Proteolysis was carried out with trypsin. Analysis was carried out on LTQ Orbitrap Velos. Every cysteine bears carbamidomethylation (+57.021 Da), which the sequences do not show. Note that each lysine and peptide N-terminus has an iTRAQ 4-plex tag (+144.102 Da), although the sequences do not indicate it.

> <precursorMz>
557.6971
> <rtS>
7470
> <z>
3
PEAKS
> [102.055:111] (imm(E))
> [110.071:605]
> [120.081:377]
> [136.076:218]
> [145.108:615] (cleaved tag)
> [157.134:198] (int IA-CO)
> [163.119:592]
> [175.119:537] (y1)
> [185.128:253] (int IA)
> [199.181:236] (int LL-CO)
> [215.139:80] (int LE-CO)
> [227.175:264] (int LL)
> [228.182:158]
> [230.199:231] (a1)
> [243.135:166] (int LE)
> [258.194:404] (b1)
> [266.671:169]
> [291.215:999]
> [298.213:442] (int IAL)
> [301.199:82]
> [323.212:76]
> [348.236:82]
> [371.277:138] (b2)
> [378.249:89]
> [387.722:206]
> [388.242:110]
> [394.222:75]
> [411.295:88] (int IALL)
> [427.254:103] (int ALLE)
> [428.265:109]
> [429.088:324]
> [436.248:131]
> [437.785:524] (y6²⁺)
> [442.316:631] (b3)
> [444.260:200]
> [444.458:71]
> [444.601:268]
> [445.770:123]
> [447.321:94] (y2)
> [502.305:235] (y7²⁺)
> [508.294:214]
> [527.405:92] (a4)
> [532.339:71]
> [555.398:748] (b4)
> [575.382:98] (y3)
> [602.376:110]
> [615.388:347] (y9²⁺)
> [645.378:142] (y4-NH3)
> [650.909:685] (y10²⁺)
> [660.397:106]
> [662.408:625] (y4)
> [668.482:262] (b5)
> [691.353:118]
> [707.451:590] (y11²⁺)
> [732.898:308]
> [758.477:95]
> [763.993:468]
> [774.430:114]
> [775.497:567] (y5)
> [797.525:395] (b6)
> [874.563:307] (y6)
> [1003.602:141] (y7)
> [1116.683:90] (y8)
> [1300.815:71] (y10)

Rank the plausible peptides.
LIALLEVLSQKR [99%]